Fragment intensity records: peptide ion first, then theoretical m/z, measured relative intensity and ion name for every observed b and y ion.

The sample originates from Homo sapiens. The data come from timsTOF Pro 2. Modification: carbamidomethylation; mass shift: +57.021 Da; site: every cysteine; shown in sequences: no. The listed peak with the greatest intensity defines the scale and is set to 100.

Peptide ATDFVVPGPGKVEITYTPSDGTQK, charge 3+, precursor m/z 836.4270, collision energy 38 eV
288.1190 : 21% b3
366.6798 : 25% y7^2+
433.2405 : 38% y4
435.1874 : 71% b4
498.7353 : 38% y9^2+
534.2559 : 74% b5
548.2675 : 19% y5
549.2591 : 17% y10^2+
584.8217 : 23% b12^2+
605.8011 : 19% y11^2+
633.3243 : 31% b6
635.2995 : 13% y6
649.3430 : 17% b13^2+
705.8850 : 4% b14^2+
730.3770 : 9% b7
732.3522 : 44% y7
756.4089 : 22% b15^2+
783.9041 : 32% y14^2+
787.3985 : 16% b8
833.4000 : 31% y8
860.9412 : 24% y16^2+
888.4644 : 11% b17^2+
889.4520 : 29% y17^2+
937.9783 : 100% y18^2+
941.4727 : 11% b10
980.5068 : 11% b19^2+
987.5126 : 18% y19^2+
996.4633 : 17% y9
1037.0468 : 21% y20^2+
1038.0203 : 22% b20^2+
1069.5676 : 14% b11
1097.5110 : 5% y10
1168.0945 : 14% y22^2+
1168.6361 : 6% b12
1210.5950 : 9% y11
1339.6376 : 6% y12
1410.7627 : 9% b14
1511.8104 : 5% b15

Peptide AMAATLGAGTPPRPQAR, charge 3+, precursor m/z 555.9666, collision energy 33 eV
203.0849 : 19% b2
274.1220 : 24% b3
411.2407 : 32% y7^2+
446.2068 : 17% b5
471.2674 : 9% y4
490.2752 : 22% y9^2+
554.3045 : 100% y11^2+
610.8466 : 20% y12^2+
661.3704 : 23% y13^2+
696.8890 : 36% y14^2+
724.4213 : 8% y6
732.4075 : 25% y15^2+
821.4741 : 18% y7
922.5217 : 5% y8
979.5432 : 16% y9

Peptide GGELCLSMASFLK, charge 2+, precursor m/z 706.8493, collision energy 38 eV
407.2653 : 100% y3
565.3344 : 90% y5
783.4069 : 53% y7
896.4910 : 84% y8
1006.4332 : 55% b10
1056.5216 : 46% y9
1169.6057 : 41% y10

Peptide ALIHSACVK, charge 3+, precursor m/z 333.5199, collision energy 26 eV
351.1736 : 100% y6^2+
406.2119 : 69% y3
477.2490 : 52% y4
564.2810 : 65% y5
593.3406 : 51% b6
701.3399 : 87% y6

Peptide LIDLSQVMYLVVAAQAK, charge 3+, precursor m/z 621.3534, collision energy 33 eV
342.2024 : 30% b3
346.2085 : 85% y3
417.2456 : 96% y4
455.2864 : 56% b4
481.7871 : 100% y9^2+
488.2827 : 46% y5
542.3184 : 44% b5
587.3511 : 45% y6
670.3770 : 34% b6
686.4196 : 89% y7
769.4454 : 23% b7
799.5036 : 32% y8
900.4859 : 31% b8
962.5670 : 14% y9
1063.5492 : 43% b9
1093.6074 : 24% y10
1407.7665 : 46% y13

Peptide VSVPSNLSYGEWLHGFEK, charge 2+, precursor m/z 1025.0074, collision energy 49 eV
276.1554 : 72% y2
286.1761 : 100% b3
480.2453 : 31% y4
617.3042 : 58% y5
697.3879 : 52% b7
730.3882 : 40% y6
916.4676 : 70% y7
947.4833 : 46% b9
1045.5101 : 72% y8
1102.5316 : 72% y9
1133.5474 : 47% b11
1265.5950 : 43% y10
1352.6270 : 64% y11
1465.7111 : 32% y12
1569.7697 : 23% b14

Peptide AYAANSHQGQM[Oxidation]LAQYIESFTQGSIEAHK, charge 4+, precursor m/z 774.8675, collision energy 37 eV
306.1448 : 74% b3
355.2088 : 64% y3
559.2855 : 100% y10^2+
588.2485 : 85% b11^2+
602.8015 : 72% y11^2+
680.3091 : 84% b13^2+
684.3675 : 94% y6
723.8648 : 55% y13^2+
741.3890 : 39% y7
744.3384 : 49% b14^2+
805.3965 : 49% y14^2+
843.3744 : 50% b8
869.4258 : 66% y15^2+
869.4476 : 71% y8
904.9443 : 44% y16^2+
961.4863 : 59% y17^2+
970.4952 : 61% y9
1028.4545 : 22% b10
1114.5074 : 35% b20^2+
1117.5636 : 66% y10
1127.5441 : 27% y20^2+
1191.5734 : 68% y21^2+
1204.5957 : 34% y11
1333.6383 : 38% y12
1446.7223 : 30% y13
1487.6696 : 42% b14
1609.7856 : 33% y14
1650.7329 : 7% b15

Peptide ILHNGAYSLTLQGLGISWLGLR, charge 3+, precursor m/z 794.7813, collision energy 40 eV
345.2245 : 31% y3
364.2343 : 11% b3
366.2136 : 26% y6^2+
422.7556 : 14% y7^2+
428.7192 : 18% b8^2+
451.2664 : 15% y8^2+
458.3085 : 26% y4
478.2773 : 12% b4
485.2613 : 22% b9^2+
507.8084 : 17% y9^2+
535.7851 : 31% b10^2+
536.3191 : 24% y10^2+
592.3271 : 28% b11^2+
600.3484 : 43% y11^2+
606.3358 : 24% b6
644.3879 : 31% y5
656.3564 : 30% b12^2+
656.8904 : 29% y12^2+
684.8671 : 47% b13^2+
731.4199 : 8% y6
741.4092 : 13% b14^2+
769.3992 : 2% b7
769.9199 : 27% b15^2+
844.5040 : 47% y7
856.4312 : 36% b8
869.9780 : 20% b17^2+
901.5254 : 100% y8
924.5225 : 17% y17^2+
969.5153 : 29% b9
1014.6095 : 50% y9
1070.5629 : 48% b10
1071.6310 : 55% y10
1183.6470 : 26% b11
1199.6896 : 23% y11
1311.7056 : 19% b12
1312.7736 : 14% y12
1368.7271 : 2% b13
1413.8213 : 19% y13
1481.8110 : 5% b14
1538.8325 : 2% b15

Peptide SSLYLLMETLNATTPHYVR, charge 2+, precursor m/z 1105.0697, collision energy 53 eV
451.2187 : 55% b4
671.3624 : 100% y5
677.3868 : 84% b6
873.4577 : 76% y7
1058.5377 : 21% y9
1171.6218 : 56% y10
1272.6696 : 40% y11
1336.6818 : 36% b12

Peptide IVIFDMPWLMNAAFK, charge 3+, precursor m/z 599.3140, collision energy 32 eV
550.2984 : 46% y5
681.3389 : 79% y6
719.3796 : 100% b6
794.4229 : 80% y7
816.4324 : 61% b7
1077.5551 : 58% y9

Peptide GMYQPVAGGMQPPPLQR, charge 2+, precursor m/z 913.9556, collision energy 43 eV
352.1326 : 83% b3
416.2616 : 57% y3
707.4199 : 43% y6
861.3923 : 99% b9
966.5189 : 26% y8
1023.5404 : 85% y9
1080.5619 : 31% y10
1120.4915 : 100% b11
1314.5969 : 9% b13
1347.7202 : 57% y13

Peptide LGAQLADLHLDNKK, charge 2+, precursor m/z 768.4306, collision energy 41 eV
370.2085 : 79% b4
483.2926 : 88% b5
617.3617 : 64% y5
669.3566 : 18% b7
754.4206 : 66% y6
867.5047 : 38% y7
919.4996 : 100% b9
982.5316 : 39% y8
1053.5687 : 71% y9
1166.6528 : 63% y10

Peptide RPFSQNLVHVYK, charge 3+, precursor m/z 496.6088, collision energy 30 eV
254.1611 : 50% b2
273.6554 : 69% y4^2+
310.1761 : 74% y2
365.6852 : 43% b6^2+
379.7316 : 43% y6^2+
401.2296 : 37% b3
409.2445 : 41% y3
436.7531 : 18% y7^2+
488.2616 : 39% b4
540.2909 : 53% b9^2+
546.3035 : 58% y4
589.8251 : 40% b10^2+
616.3202 : 63% b5
645.3719 : 100% y5
666.3589 : 37% y11^2+
730.3631 : 53% b6
758.4559 : 40% y6
843.4471 : 34% b7
872.4988 : 13% y7
942.5156 : 20% b8